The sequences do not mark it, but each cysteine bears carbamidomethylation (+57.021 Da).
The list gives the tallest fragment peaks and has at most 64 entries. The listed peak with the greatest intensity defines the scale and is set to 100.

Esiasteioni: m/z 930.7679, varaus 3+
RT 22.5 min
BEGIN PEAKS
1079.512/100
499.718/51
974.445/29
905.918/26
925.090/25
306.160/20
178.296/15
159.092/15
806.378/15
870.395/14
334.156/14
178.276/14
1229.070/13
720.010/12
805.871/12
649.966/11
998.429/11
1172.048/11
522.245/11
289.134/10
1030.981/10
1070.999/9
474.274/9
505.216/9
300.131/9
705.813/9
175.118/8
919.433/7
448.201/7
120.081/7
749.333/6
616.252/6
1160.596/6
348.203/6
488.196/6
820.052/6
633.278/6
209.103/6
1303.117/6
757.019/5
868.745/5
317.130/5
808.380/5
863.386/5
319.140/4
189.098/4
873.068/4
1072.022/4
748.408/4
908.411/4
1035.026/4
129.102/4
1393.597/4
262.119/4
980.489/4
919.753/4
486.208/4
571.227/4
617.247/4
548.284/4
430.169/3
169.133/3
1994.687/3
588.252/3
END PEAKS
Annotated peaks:
* 120.081 = imm F
* 159.092 = imm W
* 175.118 = y1
* 209.103 = int. HA
* 262.119 = int. FN
* 300.131 = int. NGQ
* 306.160 = a2
* 319.140 = int. FNG
* 334.156 = b2
* 348.203 = int. PIH
* 448.201 = b3
* 488.196 = b4-NH3
* 499.718 = y7^2+
* 505.216 = b4
* 548.284 = int. PIHAE
* 616.252 = b5-NH3
* 633.278 = b5
* 705.813 = y11^2+
* 749.333 = y12^2+
* 805.871 = y13^2+
* 806.378 = y13^2+ 13C
* 868.745 = y22^3+
* 870.395 = y14^2+
* 905.918 = y15^2+
* 925.090 = p-NH3^3+
* 974.445 = y16^2+
* 980.489 = b8
* 998.429 = y7
* 1030.981 = y17^2+
* 1070.999 = y18-NH3^2+
* 1079.512 = y18^2+
* 1172.048 = y20^2+
* 1229.070 = y21^2+
* 1393.597 = y11-NH3
First choice: WFNGQPIHAELSPVTDFREACCR, 99%
Modified residues: only the fixed ones; Chemical formula: C122H180N36O36S2; Error: +0.6 ppm; Share of listed intensity explained: 72%; Protein match: Splicing factor U2AF 35 kDa subunit (U2af1, Q9D883); Species: Mus musculus; Neutral mass: 2789.282 Da

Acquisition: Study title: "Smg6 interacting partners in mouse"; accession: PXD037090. The sample was taken from Mus musculus. Sample details: material: chromatoid body from testis; genotype: control (Smg6 floxed, Ngn3-Cre negative); extract: DDX4 immunoprecipitation (chromatoid body isolation). The digesting enzyme was trypsin. These are HCD spectra acquired on LTQ Orbitrap Elite.